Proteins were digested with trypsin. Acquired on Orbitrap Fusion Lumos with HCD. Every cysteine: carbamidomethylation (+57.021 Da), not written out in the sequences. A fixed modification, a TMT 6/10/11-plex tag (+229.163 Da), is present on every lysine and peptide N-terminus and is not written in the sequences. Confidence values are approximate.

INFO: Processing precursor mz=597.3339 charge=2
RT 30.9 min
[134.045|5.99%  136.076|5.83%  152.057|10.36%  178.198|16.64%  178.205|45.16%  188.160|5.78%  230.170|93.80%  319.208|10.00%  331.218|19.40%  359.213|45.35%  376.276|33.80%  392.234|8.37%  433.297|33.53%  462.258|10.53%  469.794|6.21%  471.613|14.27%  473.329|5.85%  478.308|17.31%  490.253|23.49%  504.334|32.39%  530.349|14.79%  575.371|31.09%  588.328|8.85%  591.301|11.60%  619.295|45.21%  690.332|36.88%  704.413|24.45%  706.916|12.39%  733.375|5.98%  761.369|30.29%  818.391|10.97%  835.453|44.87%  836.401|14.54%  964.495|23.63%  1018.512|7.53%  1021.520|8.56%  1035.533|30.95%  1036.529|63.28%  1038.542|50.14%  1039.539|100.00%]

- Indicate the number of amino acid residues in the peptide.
  Number of residues: 7.

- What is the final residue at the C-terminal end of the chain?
  Lysine (K).

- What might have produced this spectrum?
  EMEAAGK
Assignment confidence: 0.99
Lower-ranked matches: -

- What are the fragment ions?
  230.170 cleaved tag, 331.218 a1, 359.213 b1, 376.276 y1, 433.297 y2, 462.258 a2, 490.253 b2, 504.334 y3, 575.371 y4, 588.328 precursor-H2O++, 591.301 a3, 619.295 b3, 690.332 b4, 704.413 y5, 733.375 a5, 761.369 b5, 818.391 b6, 835.453 y6

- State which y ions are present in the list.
  y1, y2, y3, y4, y5 and y6.